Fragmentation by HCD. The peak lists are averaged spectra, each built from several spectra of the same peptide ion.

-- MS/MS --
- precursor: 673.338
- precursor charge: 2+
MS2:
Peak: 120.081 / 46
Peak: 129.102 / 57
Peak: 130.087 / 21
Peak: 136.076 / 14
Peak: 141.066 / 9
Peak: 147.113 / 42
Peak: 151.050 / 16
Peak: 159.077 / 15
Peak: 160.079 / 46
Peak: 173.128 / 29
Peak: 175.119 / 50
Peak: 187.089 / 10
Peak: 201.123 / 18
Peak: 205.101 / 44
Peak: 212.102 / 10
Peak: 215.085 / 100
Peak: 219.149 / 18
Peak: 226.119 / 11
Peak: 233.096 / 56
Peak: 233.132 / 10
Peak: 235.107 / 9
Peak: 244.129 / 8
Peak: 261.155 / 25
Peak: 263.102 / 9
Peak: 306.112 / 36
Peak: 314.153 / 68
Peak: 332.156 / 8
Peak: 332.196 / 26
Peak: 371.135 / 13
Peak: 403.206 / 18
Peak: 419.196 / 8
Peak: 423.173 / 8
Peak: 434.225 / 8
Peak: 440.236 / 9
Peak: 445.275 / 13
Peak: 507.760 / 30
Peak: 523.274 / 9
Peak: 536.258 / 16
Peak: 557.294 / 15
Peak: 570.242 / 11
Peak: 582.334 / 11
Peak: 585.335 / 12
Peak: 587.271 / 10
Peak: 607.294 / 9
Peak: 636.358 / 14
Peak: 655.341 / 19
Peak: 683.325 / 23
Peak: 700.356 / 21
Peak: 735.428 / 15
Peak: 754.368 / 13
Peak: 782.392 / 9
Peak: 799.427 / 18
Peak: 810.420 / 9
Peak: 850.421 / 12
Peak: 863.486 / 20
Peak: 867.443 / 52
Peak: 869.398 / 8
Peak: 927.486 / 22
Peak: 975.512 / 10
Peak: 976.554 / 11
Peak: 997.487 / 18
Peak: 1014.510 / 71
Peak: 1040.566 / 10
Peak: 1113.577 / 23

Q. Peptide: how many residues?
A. Its length is 12 residues.

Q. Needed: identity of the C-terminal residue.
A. Lysine [K].

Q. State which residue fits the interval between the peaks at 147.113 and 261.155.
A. The difference is 114.042, which corresponds to asparagine (N), residue mass 114.043.

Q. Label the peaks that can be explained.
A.
  147.113 y1 +K
  261.155 y2 +N
  332.196 y3 +A
  445.275 y4 +I
  582.334 y5 +H
  810.420 y7 +NN
  867.443 y8 +G
  434.225 y8++
  1113.577 y10 +VF
  557.294 y10++
  233.096 b2 +MT
  536.258 b5 +VFG
  129.102 y1-H2O
  130.087 y1-NH3
  244.129 y2-NH3
  850.421 y8-NH3
  215.085 b2-H2O
  314.153 b3-H2O
  205.101 a2
  173.128 int(TV-CO)
  201.123 int(TV)
  423.173 int(GNNH)
  120.081 immonium F

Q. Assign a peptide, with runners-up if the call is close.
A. MTVFGNNHIANK (0.99)

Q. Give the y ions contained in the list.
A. y1, y2, y3, y4, y5, y7, y8 and y10.

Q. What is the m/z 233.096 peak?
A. mz=233.096; ion=b2; description=the first 2 residues (MT), charge 1+